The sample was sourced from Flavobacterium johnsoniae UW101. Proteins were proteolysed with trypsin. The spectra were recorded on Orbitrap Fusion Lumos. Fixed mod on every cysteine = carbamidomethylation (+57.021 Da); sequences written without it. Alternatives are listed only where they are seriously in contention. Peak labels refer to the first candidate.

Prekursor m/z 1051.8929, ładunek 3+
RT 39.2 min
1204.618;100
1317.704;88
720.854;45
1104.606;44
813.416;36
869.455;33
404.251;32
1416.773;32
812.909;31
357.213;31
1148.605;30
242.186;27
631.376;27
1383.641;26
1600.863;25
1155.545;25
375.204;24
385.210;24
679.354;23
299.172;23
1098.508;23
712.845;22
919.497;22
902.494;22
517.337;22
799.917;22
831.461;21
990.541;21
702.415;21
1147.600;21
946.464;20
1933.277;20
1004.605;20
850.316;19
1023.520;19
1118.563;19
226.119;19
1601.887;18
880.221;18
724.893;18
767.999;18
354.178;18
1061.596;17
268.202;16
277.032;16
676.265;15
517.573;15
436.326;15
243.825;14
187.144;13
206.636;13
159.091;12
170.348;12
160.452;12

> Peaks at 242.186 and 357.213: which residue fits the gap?
gap=115.027; residue=aspartate (D); residue mass=115.027

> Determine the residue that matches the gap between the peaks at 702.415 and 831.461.
gap=129.046; residue=glutamate (E); residue mass=129.043

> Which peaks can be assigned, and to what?
y4: 404.25
y5: 517.34
y6: 631.38
y7: 702.42
y8: 831.46
y9: 902.49
y12: 1147.60
y13: 1204.62
y14: 1317.70
y15: 1416.77
y22^2: 1104.61
b2: 242.19
b3: 357.21
b9: 946.46
b13^2: 720.85
b15^2: 812.91
b16^2: 869.46
b8-NH3^2: 385.21
internal ANL: 299.17
internal PPYHLA: 679.35
b15^2 isotope: 813.42

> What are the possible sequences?
IKDLGTSACPPYHLALVIGGTSAEANLSAVK, secure, 99%

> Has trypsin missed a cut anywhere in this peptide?
Cleavage did not occur after K2; the total is 1.